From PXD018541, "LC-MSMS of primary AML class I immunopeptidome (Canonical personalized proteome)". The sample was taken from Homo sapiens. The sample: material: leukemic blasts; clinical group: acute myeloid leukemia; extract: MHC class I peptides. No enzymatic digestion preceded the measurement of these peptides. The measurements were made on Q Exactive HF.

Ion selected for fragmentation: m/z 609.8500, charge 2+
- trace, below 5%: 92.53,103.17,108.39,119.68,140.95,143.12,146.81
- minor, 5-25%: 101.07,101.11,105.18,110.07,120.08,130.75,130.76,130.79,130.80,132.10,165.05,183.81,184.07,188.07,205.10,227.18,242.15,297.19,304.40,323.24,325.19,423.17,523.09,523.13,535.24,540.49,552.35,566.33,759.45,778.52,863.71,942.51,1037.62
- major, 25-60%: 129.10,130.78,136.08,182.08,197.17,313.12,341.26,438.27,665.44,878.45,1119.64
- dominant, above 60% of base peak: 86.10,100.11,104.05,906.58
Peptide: KVLPGGILQMY
Assignment confidence: 0.99
Modifications: none | Elemental formula: C57H95N13O14S | From protein: Stonin-1 (STON1, Q9Y6Q2) | Location: 300-310 | Measured neutral mass: 1217.685 Da | Residues the ladder does not order: K1-L3, P4-G6
Marked peaks:
  86.10 imm L/I
  906.58 b9
  104.05 imm M
  182.08 y1
  136.08 imm Y
  341.26 b3
  665.44 b7
  313.12 y2
  878.45 y8
  438.27 int(PGGIL)
  566.33 int(PGGILQ)
  778.52 b8
  1037.62 b10
  242.15 int(LQ)
  325.19 int(LPGG)
  101.07 imm Q
  423.17 y3-H2O
  323.24 b3-H2O
  552.35 b6
  101.11 a1
  227.18 int(IL)